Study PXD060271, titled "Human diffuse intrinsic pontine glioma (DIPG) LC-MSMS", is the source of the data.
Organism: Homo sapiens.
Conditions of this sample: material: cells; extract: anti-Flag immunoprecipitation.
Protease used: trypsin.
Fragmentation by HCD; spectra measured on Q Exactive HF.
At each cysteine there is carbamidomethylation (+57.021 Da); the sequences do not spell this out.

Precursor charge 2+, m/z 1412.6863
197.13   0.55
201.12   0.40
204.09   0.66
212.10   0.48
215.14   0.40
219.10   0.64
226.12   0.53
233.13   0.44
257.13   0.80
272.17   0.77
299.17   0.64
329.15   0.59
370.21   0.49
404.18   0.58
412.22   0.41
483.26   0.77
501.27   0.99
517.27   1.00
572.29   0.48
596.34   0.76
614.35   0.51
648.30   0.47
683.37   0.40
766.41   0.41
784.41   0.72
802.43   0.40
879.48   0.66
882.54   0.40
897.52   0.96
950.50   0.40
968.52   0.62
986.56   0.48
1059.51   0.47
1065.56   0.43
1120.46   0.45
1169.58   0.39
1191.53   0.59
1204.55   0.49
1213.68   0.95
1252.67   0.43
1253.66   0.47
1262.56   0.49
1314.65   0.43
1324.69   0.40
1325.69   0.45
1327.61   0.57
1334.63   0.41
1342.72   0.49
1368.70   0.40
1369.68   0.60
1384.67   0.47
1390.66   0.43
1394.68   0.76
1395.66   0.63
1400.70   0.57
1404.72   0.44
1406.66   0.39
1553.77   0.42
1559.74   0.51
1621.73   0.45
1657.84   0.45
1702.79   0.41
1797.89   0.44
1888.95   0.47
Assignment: ASGATILSTLANLEGEETFEAAMLGQAE (90%)
Calculated mass: 2823.3484 Da
Precursor error: +3.4 ppm
Share of listed intensity explained: 40%
Cleavages seen: 11 of 27
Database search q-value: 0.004
Organism: Homo sapiens
Observed mass: 2823.358 Da
Cleavage: one end was not made by the enzyme
Order taken from the database: A1-I6, S8-T9, L10-A11, N12-L13, G15-E17, T18-A22, G25-Q26, A27-E28
Ions assigned:
197.13   0.55 n/a
201.12   0.40 n/a
204.09   0.66 n/a
212.10   0.48 n/a
215.14   0.40 n/a
219.10   0.64 y2
226.12   0.53 n/a
233.13   0.44 n/a
257.13   0.80 int GQA
272.17   0.77 n/a
299.17   0.64 int LAN
329.15   0.59 y3-H2O
370.21   0.49 n/a
404.18   0.58 y4
412.22   0.41 n/a
483.26   0.77 b6-H2O
501.27   0.99 b6
517.27   1.00 y5
572.29   0.48 n/a
596.34   0.76 b7-H2O
614.35   0.51 b7
648.30   0.47 y6
683.37   0.40 b8-H2O
766.41   0.41 n/a
784.41   0.72 b9-H2O
802.43   0.40 b9
879.48   0.66 n/a
882.54   0.40 n/a
897.52   0.96 b10-H2O
950.50   0.40 n/a
968.52   0.62 n/a
986.56   0.48 b11
1059.51   0.47 n/a
1065.56   0.43 n/a
1120.46   0.45 n/a
1169.58   0.39 n/a
1191.53   0.59 n/a
1204.55   0.49 n/a
1213.68   0.95 b13
1252.67   0.43 n/a
1253.66   0.47 n/a
1262.56   0.49 n/a
1314.65   0.43 n/a
1324.69   0.40 b14-H2O
1325.69   0.45 b14-NH3
1327.61   0.57 n/a
1334.63   0.41 n/a
1342.72   0.49 b14
1368.70   0.40 n/a
1369.68   0.60 n/a
1384.67   0.47 n/a
1390.66   0.43 n/a
1394.68   0.76 n/a
1395.66   0.63 n/a
1400.70   0.57 n/a
1404.72   0.44 n/a
1406.66   0.39 n/a
1553.77   0.42 n/a
1559.74   0.51 n/a
1621.73   0.45 n/a
1657.84   0.45 b17
1702.79   0.41 n/a
1797.89   0.44 n/a
1888.95   0.47 b19-NH3